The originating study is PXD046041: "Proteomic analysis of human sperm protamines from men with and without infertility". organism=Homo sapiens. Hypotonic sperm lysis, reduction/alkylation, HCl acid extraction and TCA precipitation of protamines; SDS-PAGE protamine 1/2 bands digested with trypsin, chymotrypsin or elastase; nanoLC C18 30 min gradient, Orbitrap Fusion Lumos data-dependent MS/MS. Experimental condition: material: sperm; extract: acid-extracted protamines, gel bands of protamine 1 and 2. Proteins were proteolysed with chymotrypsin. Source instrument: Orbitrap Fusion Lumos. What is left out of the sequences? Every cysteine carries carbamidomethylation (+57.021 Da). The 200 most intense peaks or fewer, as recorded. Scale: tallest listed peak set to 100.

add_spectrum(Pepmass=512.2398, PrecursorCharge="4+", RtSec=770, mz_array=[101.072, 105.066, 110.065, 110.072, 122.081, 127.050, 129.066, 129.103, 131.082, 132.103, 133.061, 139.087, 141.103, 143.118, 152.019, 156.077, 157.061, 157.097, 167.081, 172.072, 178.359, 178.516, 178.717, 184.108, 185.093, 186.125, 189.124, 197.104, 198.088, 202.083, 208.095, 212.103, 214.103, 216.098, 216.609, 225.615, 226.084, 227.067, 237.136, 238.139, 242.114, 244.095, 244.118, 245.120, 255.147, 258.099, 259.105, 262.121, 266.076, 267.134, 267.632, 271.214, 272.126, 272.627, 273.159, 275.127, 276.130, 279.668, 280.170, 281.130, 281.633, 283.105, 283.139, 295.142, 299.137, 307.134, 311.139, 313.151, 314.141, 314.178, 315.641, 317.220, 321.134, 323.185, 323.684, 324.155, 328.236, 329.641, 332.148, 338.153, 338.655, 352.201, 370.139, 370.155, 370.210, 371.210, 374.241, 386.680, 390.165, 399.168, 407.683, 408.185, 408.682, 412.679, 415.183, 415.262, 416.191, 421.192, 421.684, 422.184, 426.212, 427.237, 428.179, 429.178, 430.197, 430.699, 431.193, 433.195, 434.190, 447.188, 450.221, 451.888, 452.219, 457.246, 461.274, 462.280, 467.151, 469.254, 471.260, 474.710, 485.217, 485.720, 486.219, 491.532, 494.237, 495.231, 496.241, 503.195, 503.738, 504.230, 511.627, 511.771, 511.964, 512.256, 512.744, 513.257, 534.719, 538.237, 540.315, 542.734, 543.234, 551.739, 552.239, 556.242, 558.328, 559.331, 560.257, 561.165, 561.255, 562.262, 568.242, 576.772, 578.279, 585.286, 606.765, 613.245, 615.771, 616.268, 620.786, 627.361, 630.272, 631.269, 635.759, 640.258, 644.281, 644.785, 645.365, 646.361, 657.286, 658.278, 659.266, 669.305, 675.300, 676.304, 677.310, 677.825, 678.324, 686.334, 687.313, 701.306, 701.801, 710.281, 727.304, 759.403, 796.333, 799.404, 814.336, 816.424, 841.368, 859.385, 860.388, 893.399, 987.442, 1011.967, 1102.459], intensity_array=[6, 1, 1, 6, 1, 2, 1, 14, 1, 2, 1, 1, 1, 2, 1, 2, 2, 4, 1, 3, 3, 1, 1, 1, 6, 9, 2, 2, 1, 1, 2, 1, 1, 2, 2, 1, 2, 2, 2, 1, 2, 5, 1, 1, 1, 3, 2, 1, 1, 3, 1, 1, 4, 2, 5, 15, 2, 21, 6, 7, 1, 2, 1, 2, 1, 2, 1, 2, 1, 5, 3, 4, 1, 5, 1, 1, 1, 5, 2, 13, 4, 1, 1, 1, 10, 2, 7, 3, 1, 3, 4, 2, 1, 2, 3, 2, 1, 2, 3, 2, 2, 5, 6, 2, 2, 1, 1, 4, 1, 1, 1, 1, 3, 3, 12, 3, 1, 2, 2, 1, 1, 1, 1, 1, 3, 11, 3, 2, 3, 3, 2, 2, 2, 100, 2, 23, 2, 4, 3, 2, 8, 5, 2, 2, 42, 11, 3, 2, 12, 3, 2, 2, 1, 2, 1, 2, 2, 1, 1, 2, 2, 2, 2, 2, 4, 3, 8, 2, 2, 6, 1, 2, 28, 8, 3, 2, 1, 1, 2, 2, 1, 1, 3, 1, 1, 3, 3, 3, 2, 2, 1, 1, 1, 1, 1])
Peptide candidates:
1. HHGTQNPSQDQGNSPSGKGL (confidence 0.99)
Elemental formula: C82H128N30O32
Matched intensity: 56%
Backbone bonds with an ion: 18 of 19
Protein match: Semenogelin-2 (SEMG2, Q02383)
Location: 136-155
Taxon: Homo sapiens
Measured neutral mass: 2044.930 Da
Specificity: one end was not made by the enzyme
Fragment annotation:
| m/z | ion |
|---|---|
| 101.07 | imm Q |
| 110.07 | imm H |
| 132.10 | y1+ |
| 157.10 | PS-CO internal |
| 167.08 | PS-H2O internal |
| 172.07 | GN internal |
| 184.11 | NP-CO internal |
| 185.09 | PS internal |
| 186.13 | GK internal |
| 189.12 | y2+ |
| 198.09 | SQ-H2O internal |
| 202.08 | NS internal |
| 208.10 | b4-H2O++ |
| 212.10 | NP internal |
| 216.10 | SQ internal |
| 242.11 | PSG internal |
| 244.10 | QD internal |
| 255.15 | SGK-H2O internal |
| 259.11 | GNS internal |
| 272.13 | b5-H2O++ |
| 272.63 | b5-H2O++ iso1 |
| 273.16 | SGK internal |
| 275.13 | b2+ |
| 276.13 | b2+ iso1 |
| 279.67 | y6++ |
| 280.17 | y6++ iso1 |
| 281.13 | b5++ |
| 281.63 | b5++ iso1 |
| 295.14 | PSQ-H2O internal |
| 299.14 | NPS internal |
| 313.15 | PSQ internal |
| 314.14 | b3-H2O+ |
| 314.18 | y7-H2O++ |
| 317.22 | y3+ |
| 323.19 | y7++ |
| 323.68 | y7++ iso1 |
| 329.64 | b6-NH3++ |
| 332.15 | b3+ |
| 338.15 | b6++ |
| 338.66 | b6++ iso1 |
| 370.21 | PSGK internal |
| 371.21 | PSGK internal iso1 |
| 374.24 | y4+ |
| 386.68 | b7++ |
| 415.18 | b4-H2O+ |
| 416.19 | b4-H2O+ iso1 |
| 421.19 | b8-H2O++ |
| 421.68 | b8-NH3++ |
| 422.18 | b8-NH3++ iso1 |
| 427.24 | PSGKG internal |
| 428.18 | PSQD internal |
| 429.18 | QDQG internal |
| 430.20 | b8++ |
| 430.70 | b8++ iso1 |
| 431.19 | b8++ iso2 |
| 433.20 | b4+ |
| 461.27 | y5+ |
| 462.28 | y5+ iso1 |
| 485.22 | b9-H2O++ |
| 485.72 | b9-H2O++ iso1 |
| 486.22 | b9-H2O++ iso2 |
| 540.32 | y6-H2O+ |
| 542.73 | b10-H2O++ |
| 551.74 | b10++ |
| 552.24 | b10++ iso1 |
| 556.24 | PSQDQ internal |
| 558.33 | y6+ |
| 559.33 | y6+ iso1 |
| 561.26 | b5+ |
| 562.26 | b5+ iso1 |
| 585.29 | y12-H2O++ |
| 606.77 | b11-H2O++ |
| 615.77 | b11++ |
| 616.27 | b11++ iso1 |
| 644.28 | b12++ |
| 644.79 | b12++ iso1 |
| 645.37 | y7+ |
| 646.36 | y7+ iso1 |
| 657.29 | b6-H2O+ |
| 658.28 | b6-NH3+ |
| 675.30 | b6+ |
| 676.30 | b6+ iso1 |
| 677.31 | b6+ iso2 |
| 677.83 | y14-NH3++ |
| 678.32 | y14-NH3++ iso1 |
| 686.33 | y14++ |
| 701.31 | b13++ |
| 701.80 | b13++ iso1 |
| 759.40 | y8+ |
| 799.40 | y9-NH3+ |
| 816.42 | y9+ |
| 841.37 | b8-H2O+ |
| 859.39 | b8+ |
| 860.39 | b8+ iso1 |
| 987.44 | b9+ |